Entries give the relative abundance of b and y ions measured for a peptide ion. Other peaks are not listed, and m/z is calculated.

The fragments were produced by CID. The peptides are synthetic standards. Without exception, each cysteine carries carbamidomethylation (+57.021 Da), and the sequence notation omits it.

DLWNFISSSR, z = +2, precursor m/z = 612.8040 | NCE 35
	175.119 = 32 "y1"
	229.118 = 89 "b2"
	262.151 = 189 "y2"
	349.183 = 426 "y3"
	405.709 = 3 "y7 2+"
	415.198 = 199 "b3"
	436.215 = 839 "y4"
	498.749 = 999 "y8 2+"
	529.241 = 151 "b4"
	549.299 = 621 "y5"
	555.291 = 19 "y9 2+"
	676.309 = 431 "b5"
	696.367 = 376 "y6"
	789.393 = 497 "b6"
	810.410 = 723 "y7"
	876.425 = 290 "b7"
	963.457 = 109 "b8"
	996.490 = 356 "y8"
	1050.489 = 227 "b9"
	1109.574 = 1 "y9"

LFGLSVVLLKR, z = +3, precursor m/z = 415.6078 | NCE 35
	152.111 = 1 "y2 2+"
	175.119 = 15 "y1"
	261.160 = 140 "b2"
	265.195 = 3 "y4 2+"
	303.214 = 6 "y2"
	318.181 = 17 "b3"
	364.263 = 10 "y6 2+"
	407.779 = 36 "y7 2+"
	416.298 = 3 "y3"
	431.265 = 3 "b4"
	464.321 = 16 "y8 2+"
	492.832 = 999 "y9 2+"
	518.297 = 3 "b5"
	529.382 = 6 "y4"
	535.852 = 1 "b10 2+"
	566.366 = 217 "y10 2+"
	617.366 = 4 "b6"
	628.450 = 4 "y5"
	716.434 = 2 "b7"
	727.519 = 2 "y6"
	814.551 = 1 "y7"
	829.518 = 1 "b8"

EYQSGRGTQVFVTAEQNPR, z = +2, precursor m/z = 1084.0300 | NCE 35
	386.215 = 69 "y3"
	421.172 = 22 "b3"
	508.204 = 23 "b4"
	514.273 = 733 "y4"
	531.272 = 5 "y9 2+"
	565.225 = 33 "b5"
	627.299 = 19 "b11 2+"
	643.316 = 195 "y5"
	676.833 = 15 "b12 2+"
	695.360 = 19 "y12 2+"
	714.353 = 283 "y6"
	721.326 = 277 "b6"
	778.348 = 39 "b7"
	815.401 = 774 "y7"
	830.432 = 97 "y15 2+"
	873.948 = 92 "y16 2+"
	879.396 = 95 "b8"
	891.426 = 13 "b16 2+"
	914.469 = 461 "y8"
	937.977 = 112 "y17 2+"
	996.974 = 20 "b18 2+"
	1007.454 = 225 "b9"
	1106.522 = 229 "b10"
	1160.606 = 375 "y10"
	1253.591 = 236 "b11"
	1288.664 = 229 "y11"
	1352.659 = 446 "b12"
	1389.712 = 231 "y12"
	1446.734 = 999 "y13"
	1453.707 = 165 "b13"
	1524.744 = 192 "b14"
	1602.835 = 3 "y14"
	1653.787 = 821 "b15"
	1659.856 = 5 "y15"
	1781.845 = 140 "b16"
	1895.888 = 414 "b17"

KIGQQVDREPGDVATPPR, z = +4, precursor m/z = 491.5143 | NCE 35
	150.108 = 1 "b3 2+"
	175.119 = 12 "y1"
	185.116 = 19 "y3 2+"
	214.137 = 1 "b4 2+"
	235.640 = 28 "y4 2+"
	242.186 = 8 "b2"
	271.158 = 25 "y5 2+"
	272.172 = 50 "y2"
	278.166 = 8 "b5 2+"
	299.208 = 5 "b3"
	309.179 = 2 "b8 3+"
	320.692 = 4 "y6 2+"
	327.700 = 9 "b6 2+"
	352.193 = 4 "b9 3+"
	369.224 = 156 "y3"
	378.206 = 6 "y7 2+"
	384.544 = 5 "b10 3+"
	385.214 = 10 "b7 2+"
	403.551 = 4 "b11 3+"
	427.266 = 12 "b4"
	437.221 = 8 "y12 3+"
	441.893 = 42 "b12 3+"
	455.243 = 13 "y9 2+"
	463.264 = 22 "b8 2+"
	470.244 = 194 "y13 3+"
	470.272 = 194 "y4"
	474.916 = 123 "b13 3+"
	498.595 = 118 "b14 3+"
	519.764 = 11 "y10 2+"
	532.278 = 334 "b15 3+"
	541.309 = 67 "y5"
	555.325 = 25 "b5"
	555.617 = 25 "y15 3+"
	574.624 = 11 "y16 3+"
	576.312 = 5 "b10 2+"
	596.979 = 8 "b17 3+"
	604.823 = 39 "b11 2+"
	640.378 = 4 "y6"
	655.328 = 38 "y12 2+"
	662.336 = 999 "b12 2+"
	704.863 = 4 "y13 2+"
	711.870 = 431 "b13 2+"
	747.389 = 71 "b14 2+"
	755.405 = 1 "y7"
	769.420 = 16 "b7"
	797.913 = 15 "b15 2+"
	812.426 = 1 "y8"
	846.439 = 1 "b16 2+"
	894.966 = 1 "b17 2+"
	909.479 = 1 "y9"
	925.521 = 1 "b8"
	1038.521 = 1 "y10"
	1054.564 = 1 "b9"
	1323.665 = 1 "b12"

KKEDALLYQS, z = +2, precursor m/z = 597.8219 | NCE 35
	234.108 = 100 "y2"
	257.197 = 20 "b2"
	343.198 = 5 "b6 2+"
	386.240 = 26 "b3"
	397.172 = 145 "y3"
	399.740 = 13 "b7 2+"
	481.271 = 119 "b8 2+"
	501.267 = 172 "b4"
	510.256 = 85 "y4"
	533.774 = 36 "y9 2+"
	545.301 = 999 "b9 2+"
	572.304 = 109 "b5"
	623.340 = 32 "y5"
	685.388 = 303 "b6"
	694.377 = 66 "y6"
	798.472 = 621 "b7"
	809.404 = 10 "y7"
	938.447 = 16 "y8"
	961.535 = 470 "b8"
	1066.542 = 125 "y9"
	1089.594 = 15 "b9"

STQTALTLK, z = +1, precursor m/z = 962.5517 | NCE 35
	317.146 = 93 "b3"
	361.245 = 878 "y3"
	418.193 = 278 "b4"
	474.329 = 999 "y4"
	489.230 = 415 "b5"
	545.366 = 721 "y5"
	602.314 = 526 "b6"
	646.413 = 759 "y6"
	703.362 = 718 "b7"
	774.472 = 274 "y7"
	816.446 = 486 "b8"
	875.520 = 83 "y8"

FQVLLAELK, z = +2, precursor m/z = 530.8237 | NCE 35
	260.197 = 64 "y2"
	276.134 = 539 "b2"
	375.203 = 205 "b3"
	389.239 = 51 "y3"
	393.260 = 1 "y7 2+"
	457.289 = 22 "y8 2+"
	460.277 = 144 "y4"
	488.287 = 58 "b4"
	573.361 = 159 "y5"
	601.371 = 51 "b5"
	672.408 = 34 "b6"
	686.445 = 469 "y6"
	785.513 = 999 "y7"
	801.451 = 45 "b7"
	913.572 = 16 "y8"
	914.535 = 27 "b8"